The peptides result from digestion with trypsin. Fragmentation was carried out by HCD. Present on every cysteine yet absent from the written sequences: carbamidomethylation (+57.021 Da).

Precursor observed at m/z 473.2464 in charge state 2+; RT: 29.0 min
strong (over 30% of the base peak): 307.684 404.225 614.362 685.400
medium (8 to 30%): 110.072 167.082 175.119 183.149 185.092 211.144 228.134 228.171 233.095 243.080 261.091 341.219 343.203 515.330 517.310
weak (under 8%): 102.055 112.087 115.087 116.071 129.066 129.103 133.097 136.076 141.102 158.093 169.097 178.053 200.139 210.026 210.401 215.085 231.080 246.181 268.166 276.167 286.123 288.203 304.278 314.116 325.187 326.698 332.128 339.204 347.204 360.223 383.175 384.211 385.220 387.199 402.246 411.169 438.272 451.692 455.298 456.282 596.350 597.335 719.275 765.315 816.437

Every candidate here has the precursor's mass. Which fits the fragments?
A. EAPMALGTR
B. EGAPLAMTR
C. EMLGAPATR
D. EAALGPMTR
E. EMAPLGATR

Candidate E: EMAPLGATR.

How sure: 99%
Matched peaks:
- 102.055: a1
- 112.087: immonium R-NH3
- 129.066: internal-GA
- 141.102: internal-AP-CO
- 158.093: y1-NH3
- 169.097: internal-AP
- 175.119: y1
- 183.149: internal-PL-CO
- 211.144: internal-PL
- 233.095: a2
- 243.080: b2-H2O
- 261.091: b2
- 268.166: internal-PLG
- 276.167: y2
- 307.684: y6^2+
- 314.116: b3-H2O
- 332.128: b3
- 339.204: internal-APLG
- 343.203: y7^2+
- 347.204: y3
- 387.199: y4-NH3
- 404.225: y4
- 411.169: b4-H2O
- 517.310: y5
- 596.350: y6-H2O
- 597.335: y6-NH3
- 614.362: y6
- 685.400: y7
- 816.437: y8